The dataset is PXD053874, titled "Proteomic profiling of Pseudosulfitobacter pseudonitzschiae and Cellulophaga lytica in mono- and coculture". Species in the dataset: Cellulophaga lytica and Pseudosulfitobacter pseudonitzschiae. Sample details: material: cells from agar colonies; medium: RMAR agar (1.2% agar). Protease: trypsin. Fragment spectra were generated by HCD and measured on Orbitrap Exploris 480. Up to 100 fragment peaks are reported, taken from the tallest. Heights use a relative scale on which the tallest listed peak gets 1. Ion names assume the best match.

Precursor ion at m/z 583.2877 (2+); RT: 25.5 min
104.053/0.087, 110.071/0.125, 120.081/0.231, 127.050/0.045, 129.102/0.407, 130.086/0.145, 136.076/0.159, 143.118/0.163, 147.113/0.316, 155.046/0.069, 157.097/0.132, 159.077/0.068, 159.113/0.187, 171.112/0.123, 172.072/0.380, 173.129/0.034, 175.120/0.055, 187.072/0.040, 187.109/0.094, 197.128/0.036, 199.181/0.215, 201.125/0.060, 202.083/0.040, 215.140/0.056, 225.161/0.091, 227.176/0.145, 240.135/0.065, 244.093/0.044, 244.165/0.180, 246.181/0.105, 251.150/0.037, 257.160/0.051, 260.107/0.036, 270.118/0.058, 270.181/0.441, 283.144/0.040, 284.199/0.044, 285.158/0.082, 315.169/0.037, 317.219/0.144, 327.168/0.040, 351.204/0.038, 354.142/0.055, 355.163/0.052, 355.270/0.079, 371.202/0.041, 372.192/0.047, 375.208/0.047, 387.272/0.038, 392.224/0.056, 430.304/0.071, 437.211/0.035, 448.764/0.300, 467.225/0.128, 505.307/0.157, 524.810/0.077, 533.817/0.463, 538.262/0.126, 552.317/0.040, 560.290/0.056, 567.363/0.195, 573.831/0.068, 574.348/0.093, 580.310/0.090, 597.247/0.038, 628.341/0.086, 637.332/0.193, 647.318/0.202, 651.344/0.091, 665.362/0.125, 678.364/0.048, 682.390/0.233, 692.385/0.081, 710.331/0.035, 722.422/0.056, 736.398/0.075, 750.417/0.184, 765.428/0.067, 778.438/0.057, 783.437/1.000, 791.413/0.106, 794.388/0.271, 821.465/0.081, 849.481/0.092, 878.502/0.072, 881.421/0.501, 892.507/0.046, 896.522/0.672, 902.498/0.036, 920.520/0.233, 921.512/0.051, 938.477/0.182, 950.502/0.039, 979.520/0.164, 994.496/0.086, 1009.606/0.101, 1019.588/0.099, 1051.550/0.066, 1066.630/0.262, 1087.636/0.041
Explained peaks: 147.11 y(1) +K, 244.17 y(2) +P, 375.21 y(3) +M, 560.29 y(5) +AN, 647.32 y(6) +S, 794.39 y(7) +F, 881.42 y(8) +S, 994.50 y(9) +I, 172.07 b(2) +GN, 285.16 b(3) +I, 372.19 b(4) +S, 129.10 y(1)-H2O, 130.09 y(1)-NH3, 155.05 b(2)-NH3, 355.16 b(4)-NH3, 257.16 a(3), 315.17 int(NIS), 104.05 Imm-M, 120.08 Imm-F
Putative peptide: GNISFSANMPK (confidence 0.99)
Calculated monoisotopic mass: 1164.5597 Da
Matched intensity: 25%
Backbone bonds with an ion: 8 of 10
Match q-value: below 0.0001
Protein match: histidine kinase (Celly_1158, F0RFN8)
Location: 342-352
Species: Cellulophaga lytica
Precursor neutral mass: 1164.561 Da
Likely also present: VGLLTDHIAVK, charge 2, m/z 583.35; its peaks: 157.10 b(2), 246.18 y(2), 270.18 b(3), 317.22 y(3), 430.30 y(4), 567.36 y(5), 682.39 y(6), 736.40 b(7), 783.44 y(7), 849.48 b(8), 896.52 y(8), 920.52 b(9), 1009.61 y(9), 1019.59 b(10), 1066.63 y(10)